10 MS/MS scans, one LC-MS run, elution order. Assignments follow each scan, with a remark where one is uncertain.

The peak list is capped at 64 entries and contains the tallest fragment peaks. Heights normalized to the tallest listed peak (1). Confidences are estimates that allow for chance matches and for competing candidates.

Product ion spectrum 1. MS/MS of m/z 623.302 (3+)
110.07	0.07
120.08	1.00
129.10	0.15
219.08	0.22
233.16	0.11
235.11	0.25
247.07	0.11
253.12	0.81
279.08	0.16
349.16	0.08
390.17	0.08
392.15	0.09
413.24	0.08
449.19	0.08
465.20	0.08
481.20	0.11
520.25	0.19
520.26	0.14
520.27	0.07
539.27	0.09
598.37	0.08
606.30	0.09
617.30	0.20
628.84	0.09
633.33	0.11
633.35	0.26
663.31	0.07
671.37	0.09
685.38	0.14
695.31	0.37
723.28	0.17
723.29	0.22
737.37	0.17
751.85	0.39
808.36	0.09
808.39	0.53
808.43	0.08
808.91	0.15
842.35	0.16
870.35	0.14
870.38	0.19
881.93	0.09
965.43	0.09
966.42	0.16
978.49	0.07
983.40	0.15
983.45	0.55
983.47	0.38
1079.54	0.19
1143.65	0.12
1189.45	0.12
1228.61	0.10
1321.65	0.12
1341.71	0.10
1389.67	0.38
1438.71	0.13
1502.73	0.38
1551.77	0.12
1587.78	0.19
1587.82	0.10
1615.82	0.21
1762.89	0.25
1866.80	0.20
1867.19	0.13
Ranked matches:
  DMPHNQFIKM[Oxidation]MIIFS | 60%
  DMPHNQFIKMM[Oxidation]IIFS | 40%
Taxon: Homo sapiens
Marked peaks (first sequence): 110.07 [Imm-H] | 120.08 [Imm-F] | 219.08 [a2] | 235.11 [y2-H2O] | 247.07 [b2] | 253.12 [y2] | 279.08 [int. M[Oxidation]M] | 349.16 [int. PHN] | 481.20 [b4] | 520.27 [int. IKM[Oxidation]M] | 617.30 [parent-H2O(3+)] | 628.84 [y10-NH3(2+)] | 685.38 [y11-H2O(2+)] | 695.31 [b11(2+)] | 723.29 [b6] | 737.37 [int. PHNQFI] | 751.85 [b12(2+)] | 808.39 [b13(2+)] | 870.35 [b7] | 881.93 [b14(2+)] | 965.43 [b8-H2O] | 966.42 [b8-NH3] | 983.45 [b8] | 1389.67 [b11] | 1438.71 [b12-CH4SO] | 1502.73 [b12] | 1551.77 [b13-CH4SO] | 1587.78 [a13] | 1615.82 [b13] | 1762.89 [b14]

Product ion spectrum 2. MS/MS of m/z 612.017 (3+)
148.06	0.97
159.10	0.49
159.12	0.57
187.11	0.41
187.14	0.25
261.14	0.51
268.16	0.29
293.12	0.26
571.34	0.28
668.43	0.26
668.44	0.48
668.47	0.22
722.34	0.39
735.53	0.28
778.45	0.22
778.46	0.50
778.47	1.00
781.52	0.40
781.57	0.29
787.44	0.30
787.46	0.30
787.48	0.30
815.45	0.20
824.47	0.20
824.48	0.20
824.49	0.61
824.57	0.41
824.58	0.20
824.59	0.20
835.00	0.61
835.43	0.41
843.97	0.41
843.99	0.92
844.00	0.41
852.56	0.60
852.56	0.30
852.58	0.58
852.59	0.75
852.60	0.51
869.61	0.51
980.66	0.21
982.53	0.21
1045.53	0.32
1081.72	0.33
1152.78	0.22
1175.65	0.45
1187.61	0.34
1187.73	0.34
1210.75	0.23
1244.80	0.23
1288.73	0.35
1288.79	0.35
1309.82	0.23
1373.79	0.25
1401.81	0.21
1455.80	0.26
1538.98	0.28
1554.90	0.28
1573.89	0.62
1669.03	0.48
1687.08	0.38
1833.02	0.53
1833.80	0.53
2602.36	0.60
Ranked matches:
  VSVLLRLAKEYEATLE | 99%
Modifications: none | Intensity explained: 32% | Bond coverage: 8 of 15 | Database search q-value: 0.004 | Taxon: Bos taurus | Residues whose order the peaks leave open: V1-S2, V3-R6, E10-E12, A13-T14
Marked peaks: 148.06 [y1] | 159.12 [a2] | 187.11 [b2] | 261.14 [y2] | 268.16 [b3-H2O] | 668.44 [b6] | 778.45 [b14-H2O(2+)] | 781.52 [b7] | 787.46 [b14(2+)] | 815.45 [y14-H2O(2+)] | 824.47 [y14(2+)] | 824.57 [a8] | 835.00 [b15-H2O(2+)] | 843.99 [b15(2+)] | 852.56 [b8] | 980.66 [b9] | 1401.81 [b12] | 1455.80 [b13-NH3] | 1573.89 [b14]

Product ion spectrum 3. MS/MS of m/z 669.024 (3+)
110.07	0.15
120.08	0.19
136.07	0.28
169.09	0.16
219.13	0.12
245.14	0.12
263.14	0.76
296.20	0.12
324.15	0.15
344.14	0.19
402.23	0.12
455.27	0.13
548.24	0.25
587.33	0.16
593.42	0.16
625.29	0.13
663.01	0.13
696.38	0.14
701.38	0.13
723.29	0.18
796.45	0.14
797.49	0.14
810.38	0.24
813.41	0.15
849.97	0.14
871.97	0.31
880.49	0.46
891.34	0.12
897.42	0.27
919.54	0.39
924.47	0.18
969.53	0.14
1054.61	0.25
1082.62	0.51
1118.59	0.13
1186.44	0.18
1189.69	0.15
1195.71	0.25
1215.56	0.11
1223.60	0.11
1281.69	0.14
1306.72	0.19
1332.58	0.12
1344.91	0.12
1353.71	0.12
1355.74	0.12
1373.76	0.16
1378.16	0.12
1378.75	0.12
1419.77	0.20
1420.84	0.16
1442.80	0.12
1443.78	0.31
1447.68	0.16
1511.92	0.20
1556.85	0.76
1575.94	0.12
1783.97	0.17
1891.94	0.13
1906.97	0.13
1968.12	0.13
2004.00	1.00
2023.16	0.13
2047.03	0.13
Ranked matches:
  LPLRIYYYISHHWPF | 99%
Modifications: none | Intensity explained: 40% | Bond coverage: 9 of 14 | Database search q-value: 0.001 | Taxon: Homo sapiens | Residues whose order the peaks leave open: P2-I5, S10-H11, P14-F15
Marked peaks: 110.07 [Imm-H] | 120.08 [Imm-F] | 136.07 [Imm-Y] | 263.14 [y2] | 548.24 [int. SHHW] | 593.42 [b5] | 625.29 [y9(2+)] | 663.01 [parent-H2O(3+)] | 701.38 [b11-H2O(2+)] | 810.38 [y6] | 871.97 [b13(2+)] | 919.54 [b7] | 1054.61 [a8] | 1082.62 [b8] | 1195.71 [b9] | 1419.77 [b11] | 1556.85 [b12] | 1891.94 [y14]

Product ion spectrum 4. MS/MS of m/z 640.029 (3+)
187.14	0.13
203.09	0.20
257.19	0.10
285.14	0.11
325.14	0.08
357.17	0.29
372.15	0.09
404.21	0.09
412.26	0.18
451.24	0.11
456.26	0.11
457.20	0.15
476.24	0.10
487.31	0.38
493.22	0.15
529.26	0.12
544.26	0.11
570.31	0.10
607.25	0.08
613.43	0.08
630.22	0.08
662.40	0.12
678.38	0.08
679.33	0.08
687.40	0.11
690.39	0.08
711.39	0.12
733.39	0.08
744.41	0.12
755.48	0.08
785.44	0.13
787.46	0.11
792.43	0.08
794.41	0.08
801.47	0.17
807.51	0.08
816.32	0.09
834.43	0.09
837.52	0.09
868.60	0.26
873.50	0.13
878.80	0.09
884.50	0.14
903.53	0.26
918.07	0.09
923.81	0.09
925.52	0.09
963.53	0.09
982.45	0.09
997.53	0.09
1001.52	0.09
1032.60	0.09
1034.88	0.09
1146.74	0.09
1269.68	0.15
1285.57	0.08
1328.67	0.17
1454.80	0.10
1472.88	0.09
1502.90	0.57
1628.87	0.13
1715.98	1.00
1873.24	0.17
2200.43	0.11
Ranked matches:
  AMNVNEIFMAIAKKLPK | 90%
Modifications: none | Intensity explained: 23% | Bond coverage: 3 of 16 | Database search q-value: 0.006 | Taxon: Homo sapiens | Residues whose order the peaks leave open: A1-M2, V4-M9, A10-K17
Marked peaks: 203.09 [b2] | 357.17 [int. NEI] | 457.20 [int. NVNE] | 801.47 [y14(2+)] | 868.60 [y8] | 1715.98 [y15]

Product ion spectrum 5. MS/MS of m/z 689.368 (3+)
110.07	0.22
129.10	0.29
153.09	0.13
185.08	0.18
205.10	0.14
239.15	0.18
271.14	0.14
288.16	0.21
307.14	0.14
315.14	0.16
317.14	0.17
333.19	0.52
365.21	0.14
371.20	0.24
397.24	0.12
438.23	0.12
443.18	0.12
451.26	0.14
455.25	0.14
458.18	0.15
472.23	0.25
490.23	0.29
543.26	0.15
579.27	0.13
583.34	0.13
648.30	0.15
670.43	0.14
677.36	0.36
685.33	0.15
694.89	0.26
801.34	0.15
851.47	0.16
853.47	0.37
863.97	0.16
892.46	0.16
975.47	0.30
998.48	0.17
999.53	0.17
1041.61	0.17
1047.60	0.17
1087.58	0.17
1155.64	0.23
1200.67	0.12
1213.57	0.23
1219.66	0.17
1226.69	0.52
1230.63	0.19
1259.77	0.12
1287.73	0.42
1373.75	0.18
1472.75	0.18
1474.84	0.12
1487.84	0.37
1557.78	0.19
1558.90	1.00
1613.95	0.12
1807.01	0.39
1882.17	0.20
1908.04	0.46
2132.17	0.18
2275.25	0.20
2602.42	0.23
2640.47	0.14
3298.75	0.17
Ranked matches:
  GTTTFAVTSILRVAAEDWK | 99%
Modifications: none | Intensity explained: 39% | Bond coverage: 11 of 18 | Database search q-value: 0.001 | Taxon: Homo sapiens | Residues whose order the peaks leave open: G1-T2, L11-A14, A15-D17, W18-K19
Marked peaks: 129.10 [y1-H2O] | 288.16 [int. VTS] | 333.19 [y2] | 371.20 [int. VAAE] | 490.23 [b5-H2O] | 579.27 [b6] | 648.30 [y5] | 694.89 [y12(2+)] | 853.47 [y15(2+)] | 1087.58 [y9] | 1200.67 [y10] | 1287.73 [y11] | 1487.84 [y13] | 1558.90 [y14] | 1807.01 [y16] | 1908.04 [y17]

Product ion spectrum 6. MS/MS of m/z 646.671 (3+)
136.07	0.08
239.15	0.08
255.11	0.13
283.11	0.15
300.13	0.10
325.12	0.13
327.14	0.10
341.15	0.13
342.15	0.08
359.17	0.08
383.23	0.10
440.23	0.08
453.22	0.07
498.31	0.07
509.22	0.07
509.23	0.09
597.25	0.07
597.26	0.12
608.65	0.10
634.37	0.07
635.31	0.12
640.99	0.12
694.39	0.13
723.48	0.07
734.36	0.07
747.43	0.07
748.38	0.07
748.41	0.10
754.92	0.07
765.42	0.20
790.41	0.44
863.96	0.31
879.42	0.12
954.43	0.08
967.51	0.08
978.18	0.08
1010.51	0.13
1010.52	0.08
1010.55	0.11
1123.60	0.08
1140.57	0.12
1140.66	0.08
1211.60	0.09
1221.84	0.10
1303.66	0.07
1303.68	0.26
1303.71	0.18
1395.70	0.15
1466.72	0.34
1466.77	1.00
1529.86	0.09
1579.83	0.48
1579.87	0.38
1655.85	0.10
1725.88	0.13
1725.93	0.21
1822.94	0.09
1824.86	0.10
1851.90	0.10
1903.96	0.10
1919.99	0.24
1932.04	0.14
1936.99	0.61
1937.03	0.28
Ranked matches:
  NPFIYYIFDSYIRRA | 90%
Modifications: none | Intensity explained: 34% | Bond coverage: 7 of 14 | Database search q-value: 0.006 | Taxon: Homo sapiens | Residues whose order the peaks leave open: I7-D9, S10-A15
Marked peaks: 136.07 [Imm-Y] | 341.15 [b3-H2O] | 342.15 [b3-NH3] | 359.17 [b3] | 383.23 [y6(2+)] | 498.31 [y4-NH3] | 608.65 [y14(3+)] | 635.31 [b5] | 640.99 [parent-NH3(3+)] | 747.43 [y6-H2O] | 748.41 [y6-NH3] | 765.42 [y6] | 790.41 [y12(2+)] | 863.96 [y13(2+)] | 1010.51 [y8-NH3] | 1123.60 [y9-NH3] | 1140.66 [y9] | 1303.68 [y10] | 1466.72 [y11] | 1579.83 [y12]

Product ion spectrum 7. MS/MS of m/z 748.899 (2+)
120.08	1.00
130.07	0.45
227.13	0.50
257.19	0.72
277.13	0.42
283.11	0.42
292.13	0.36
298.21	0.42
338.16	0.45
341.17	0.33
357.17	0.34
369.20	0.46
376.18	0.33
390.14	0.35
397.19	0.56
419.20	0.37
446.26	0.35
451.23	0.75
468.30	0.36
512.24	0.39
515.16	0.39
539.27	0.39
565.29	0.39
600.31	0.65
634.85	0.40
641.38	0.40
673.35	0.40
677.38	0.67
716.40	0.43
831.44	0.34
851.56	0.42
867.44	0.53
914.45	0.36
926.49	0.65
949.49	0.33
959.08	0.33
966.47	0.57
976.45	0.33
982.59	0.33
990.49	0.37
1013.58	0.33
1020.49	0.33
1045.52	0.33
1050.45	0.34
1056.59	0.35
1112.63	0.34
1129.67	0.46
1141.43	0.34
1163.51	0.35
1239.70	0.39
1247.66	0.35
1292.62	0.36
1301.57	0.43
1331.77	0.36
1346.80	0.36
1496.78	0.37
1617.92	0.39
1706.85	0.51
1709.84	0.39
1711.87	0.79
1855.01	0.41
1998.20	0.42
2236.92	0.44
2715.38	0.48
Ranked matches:
  ALLLKLAQMFSDM[Oxidation] | 90%
Modifications: oxidation on M13 | Intensity explained: 17% | Bond coverage: 5 of 12 | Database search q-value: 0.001 | Taxon: Homo sapiens | Residues whose order the peaks leave open: A1-L3, L4-Q8, S11-D12
Marked peaks: 120.08 [Imm-F] | 298.21 [b3] | 515.16 [y4] | 600.31 [y10(2+)] | 851.56 [b8] | 982.59 [b9] | 1112.63 [b10-NH3] | 1129.67 [b10] | 1331.77 [b12] | 1496.78 [parent]

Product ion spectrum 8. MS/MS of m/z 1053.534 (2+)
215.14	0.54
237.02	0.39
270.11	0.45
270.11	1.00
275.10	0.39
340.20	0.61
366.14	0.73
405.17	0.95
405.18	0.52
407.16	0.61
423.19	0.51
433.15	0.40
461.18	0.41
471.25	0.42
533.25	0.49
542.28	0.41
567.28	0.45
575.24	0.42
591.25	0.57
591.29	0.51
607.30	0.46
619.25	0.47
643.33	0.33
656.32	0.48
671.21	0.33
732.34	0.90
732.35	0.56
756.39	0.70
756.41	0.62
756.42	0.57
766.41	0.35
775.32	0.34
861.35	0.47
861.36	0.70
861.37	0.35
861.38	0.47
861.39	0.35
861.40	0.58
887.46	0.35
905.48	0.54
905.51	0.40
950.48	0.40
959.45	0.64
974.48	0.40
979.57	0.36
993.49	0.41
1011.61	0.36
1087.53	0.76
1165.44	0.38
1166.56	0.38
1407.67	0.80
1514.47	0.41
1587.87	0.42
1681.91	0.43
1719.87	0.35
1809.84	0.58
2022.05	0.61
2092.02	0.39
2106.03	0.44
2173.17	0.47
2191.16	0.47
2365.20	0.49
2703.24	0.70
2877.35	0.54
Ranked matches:
  PDGYWIEILNPNKMATLM | 90%
Modifications: none | Intensity explained: 17% | Bond coverage: 7 of 17 | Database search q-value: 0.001 | Taxon: Homo sapiens | Residues whose order the peaks leave open: P1-G3, Y4-W5, P11-M18
Marked peaks: 270.11 [b3] | 591.25 [a5] | 619.25 [b5] | 732.34 [b6] | 861.38 [b7] | 887.46 [y8-H2O] | 905.48 [y8] | 974.48 [b8] | 1087.53 [b9] | 2106.03 [parent]

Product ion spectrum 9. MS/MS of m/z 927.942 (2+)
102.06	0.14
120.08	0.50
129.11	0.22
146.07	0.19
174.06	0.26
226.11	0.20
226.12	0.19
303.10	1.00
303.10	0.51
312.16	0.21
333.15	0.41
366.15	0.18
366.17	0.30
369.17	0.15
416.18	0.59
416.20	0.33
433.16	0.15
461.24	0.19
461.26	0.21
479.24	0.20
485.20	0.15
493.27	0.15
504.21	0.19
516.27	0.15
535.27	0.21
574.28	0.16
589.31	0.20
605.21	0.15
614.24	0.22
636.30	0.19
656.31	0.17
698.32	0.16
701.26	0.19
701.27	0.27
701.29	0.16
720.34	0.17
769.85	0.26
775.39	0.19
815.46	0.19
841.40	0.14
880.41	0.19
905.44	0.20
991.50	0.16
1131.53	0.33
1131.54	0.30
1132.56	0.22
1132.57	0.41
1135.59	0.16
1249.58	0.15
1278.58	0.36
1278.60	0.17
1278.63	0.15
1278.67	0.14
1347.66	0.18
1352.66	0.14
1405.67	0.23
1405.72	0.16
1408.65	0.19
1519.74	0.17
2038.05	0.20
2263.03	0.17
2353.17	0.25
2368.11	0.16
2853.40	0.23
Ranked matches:
  [Acetyl]-MELSESVQKGFQMLAD | 90%
Modifications: acetylation on the N-terminus | Intensity explained: 28% | Bond coverage: 6 of 15 | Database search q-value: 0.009 | Taxon: Homo sapiens | Residues whose order the peaks leave open: E5-G10, Q12-D16
Marked peaks: 120.08 [Imm-F] | 146.07 [a1] | 174.06 [b1] | 303.10 [b2] | 333.15 [int. GFQ] | 416.18 [b3] | 461.24 [int. QKGF] | 485.20 [b4-H2O] | 614.24 [b5-H2O] | 701.29 [b6-H2O] | 720.34 [y13(2+)] | 841.40 [y15(2+)] | 1131.54 [b10] | 1278.60 [b11] | 1352.66 [y12]

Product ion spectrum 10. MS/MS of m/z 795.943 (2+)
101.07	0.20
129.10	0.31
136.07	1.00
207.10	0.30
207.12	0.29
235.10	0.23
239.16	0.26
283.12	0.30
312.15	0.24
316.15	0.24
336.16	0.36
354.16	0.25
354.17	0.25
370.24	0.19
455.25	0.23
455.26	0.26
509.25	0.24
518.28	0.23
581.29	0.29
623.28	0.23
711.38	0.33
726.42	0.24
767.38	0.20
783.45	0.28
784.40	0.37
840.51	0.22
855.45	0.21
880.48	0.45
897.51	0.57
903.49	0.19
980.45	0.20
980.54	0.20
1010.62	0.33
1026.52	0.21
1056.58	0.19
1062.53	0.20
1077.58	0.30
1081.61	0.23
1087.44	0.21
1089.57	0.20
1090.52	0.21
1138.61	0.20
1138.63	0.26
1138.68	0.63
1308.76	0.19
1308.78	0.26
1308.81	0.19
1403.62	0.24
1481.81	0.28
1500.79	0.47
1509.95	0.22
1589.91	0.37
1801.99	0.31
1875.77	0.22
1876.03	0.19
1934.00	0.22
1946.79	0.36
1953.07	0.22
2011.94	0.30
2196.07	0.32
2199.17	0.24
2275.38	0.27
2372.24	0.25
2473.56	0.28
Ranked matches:
  IGNLALSDLLAGVAYT | 90%
Modifications: none | Intensity explained: 28% | Bond coverage: 7 of 15 | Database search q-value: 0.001 | Taxon: Homo sapiens | Residues whose order the peaks leave open: I1-D8, Y15-T16
Marked peaks: 136.07 [Imm-Y] | 283.12 [y2] | 316.15 [int. LSD] | 336.16 [y3-H2O] | 354.16 [y3] | 581.29 [y6] | 767.38 [b8-NH3] | 784.40 [b8] | 880.48 [b9-NH3] | 897.51 [b9] | 1010.62 [b10] | 1081.61 [b11] | 1138.63 [b12] | 1308.76 [b14]

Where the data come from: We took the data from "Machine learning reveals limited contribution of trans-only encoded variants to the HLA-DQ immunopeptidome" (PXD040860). Sample organism: Homo sapiens. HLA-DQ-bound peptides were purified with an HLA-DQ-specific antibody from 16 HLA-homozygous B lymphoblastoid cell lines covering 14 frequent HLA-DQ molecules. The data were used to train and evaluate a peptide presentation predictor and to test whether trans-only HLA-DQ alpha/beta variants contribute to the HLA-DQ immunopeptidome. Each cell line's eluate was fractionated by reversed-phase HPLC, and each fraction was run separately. Enzyme: none (no digestion step). Which instrument? TripleTOF 5600.